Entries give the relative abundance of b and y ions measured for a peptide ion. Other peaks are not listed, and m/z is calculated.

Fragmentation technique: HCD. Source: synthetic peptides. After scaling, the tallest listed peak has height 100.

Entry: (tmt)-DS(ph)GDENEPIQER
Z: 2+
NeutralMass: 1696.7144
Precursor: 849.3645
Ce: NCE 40
ms2:
  175.119: 80  # y1
  304.162: 14  # y2
  345.197: 67  # b1
  432.220: 21  # y3
  512.195: 4  # b2
  545.304: 4  # y4
  642.357: 100  # y5
  684.244: 11  # b4
  771.400: 11  # y6
  813.286: 3  # b5
  885.442: 20  # y7
  927.329: 6  # b6
  1014.485: 43  # y8
  1056.372: 10  # b7
  1129.512: 3  # y9
  1186.533: 21  # y10

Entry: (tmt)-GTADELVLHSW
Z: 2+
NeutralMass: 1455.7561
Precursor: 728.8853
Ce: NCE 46
ms2:
  205.097: 3  # y1
  287.192: 3  # b1
  292.129: 2  # y2
  388.239: 5  # b2
  429.188: 2  # y3
  459.276: 7  # b3
  574.303: 58  # b4
  703.346: 100  # b5
  816.430: 53  # b6
  915.498: 16  # b7
  1028.583: 2  # b8

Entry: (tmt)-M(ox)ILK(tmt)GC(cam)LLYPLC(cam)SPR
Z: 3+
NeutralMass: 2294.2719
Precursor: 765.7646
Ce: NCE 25
ms2:
  175.119: 5  # y1
  272.172: 6  # y2
  359.204: 7  # y3
  365.189: 5  # y6++
  377.206: 10  # b1
  446.721: 5  # y7++
  480.819: 16  # b4++
  490.290: 3  # b2
  509.330: 4  # b5++
  519.234: 4  # y4
  589.346: 16  # b6++
  603.374: 5  # b3
  645.888: 39  # b7++
  702.430: 71  # b8++
  783.961: 100  # b9++
  846.960: 8  # y12++
  889.030: 12  # b11++
  892.435: 34  # y7
  903.502: 17  # y13++
  960.044: 26  # y14++
  969.045: 6  # b12++
  1005.519: 25  # y8
  1012.561: 15  # b13++
  1061.087: 7  # b14++
  1118.603: 12  # y9
  1335.655: 11  # y11